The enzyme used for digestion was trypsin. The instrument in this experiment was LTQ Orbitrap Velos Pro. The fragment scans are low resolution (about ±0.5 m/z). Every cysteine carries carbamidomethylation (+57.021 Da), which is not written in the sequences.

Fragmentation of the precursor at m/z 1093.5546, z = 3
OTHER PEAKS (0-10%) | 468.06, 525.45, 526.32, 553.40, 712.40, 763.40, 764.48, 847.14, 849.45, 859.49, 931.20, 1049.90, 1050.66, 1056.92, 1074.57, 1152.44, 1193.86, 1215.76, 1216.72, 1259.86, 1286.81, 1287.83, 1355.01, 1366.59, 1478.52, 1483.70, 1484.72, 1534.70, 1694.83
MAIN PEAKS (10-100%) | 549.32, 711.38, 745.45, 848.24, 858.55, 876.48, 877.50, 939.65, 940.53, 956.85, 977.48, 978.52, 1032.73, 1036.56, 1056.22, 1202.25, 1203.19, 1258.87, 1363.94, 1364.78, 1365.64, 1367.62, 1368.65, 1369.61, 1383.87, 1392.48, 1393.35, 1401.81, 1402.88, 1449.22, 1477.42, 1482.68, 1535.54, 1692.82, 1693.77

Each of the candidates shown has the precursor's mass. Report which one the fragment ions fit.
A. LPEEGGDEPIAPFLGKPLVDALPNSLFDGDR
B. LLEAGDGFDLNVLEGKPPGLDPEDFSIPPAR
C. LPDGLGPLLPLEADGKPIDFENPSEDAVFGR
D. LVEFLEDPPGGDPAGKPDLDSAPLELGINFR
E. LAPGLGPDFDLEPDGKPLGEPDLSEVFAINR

Pick C, LPDGLGPLLPLEADGKPIDFENPSEDAVFGR. A count of matched b and y ions gives 3 for A, 2 for B, 23 for C, 7 for D and 4 for E.

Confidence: almost certain
Peak identities:
- y5, 549.32
- b6, 553.40
- b8-H2O, 745.45
- b8, 763.40
- b8 iso1, 764.48
- y15++, 847.14
- b9-H2O, 858.55
- b9-H2O iso1, 859.49
- b9, 876.48
- b9 iso1, 877.50
- y17++, 939.65
- b19++, 956.85
- y9, 977.48
- y9 iso1, 978.52
- y19++, 1032.73
- y30+++, 1056.22
- y10-NH3, 1074.57
- y22++, 1202.25
- b12, 1215.76
- y23++, 1258.87
- b13, 1286.81
- y25++, 1363.94
- y12, 1367.62
- y12 iso1, 1368.65
- y26++, 1392.48
- b14, 1401.81
- b14 iso1, 1402.88
- y27++, 1449.22
- y28++, 1477.42
- y13, 1482.68
- y13 iso1, 1483.70
- y29++, 1534.70
- y15, 1692.82
- y15 iso1, 1693.77